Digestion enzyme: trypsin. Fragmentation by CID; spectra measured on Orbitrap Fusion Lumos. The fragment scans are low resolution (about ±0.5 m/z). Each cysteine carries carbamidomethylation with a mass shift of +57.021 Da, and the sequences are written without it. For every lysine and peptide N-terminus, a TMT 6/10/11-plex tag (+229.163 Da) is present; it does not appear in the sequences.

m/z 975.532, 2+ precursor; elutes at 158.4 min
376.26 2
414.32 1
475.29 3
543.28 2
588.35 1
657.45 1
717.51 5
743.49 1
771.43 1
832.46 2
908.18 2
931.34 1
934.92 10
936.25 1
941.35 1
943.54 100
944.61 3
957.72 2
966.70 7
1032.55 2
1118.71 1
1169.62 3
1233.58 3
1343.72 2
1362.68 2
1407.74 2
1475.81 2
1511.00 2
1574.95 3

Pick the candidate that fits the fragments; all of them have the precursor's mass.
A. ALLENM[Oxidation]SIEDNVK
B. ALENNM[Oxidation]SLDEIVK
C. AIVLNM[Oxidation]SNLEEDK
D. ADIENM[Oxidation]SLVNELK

(B)
Matches (b and y ions) = 5 for A, 16 for B, 3 for C and 3 for D.

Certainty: 0.99
Interpreted peaks:
parent-H2O^2	966.70
y4	717.51
b12	1574.95
b9	1233.58
y2	475.29
y1	376.26
y10	1407.74
b3	543.28
y7	1032.55
b10	1362.68
b11	1475.81
y5	832.46
y3	588.35
b5	771.43
b2	414.32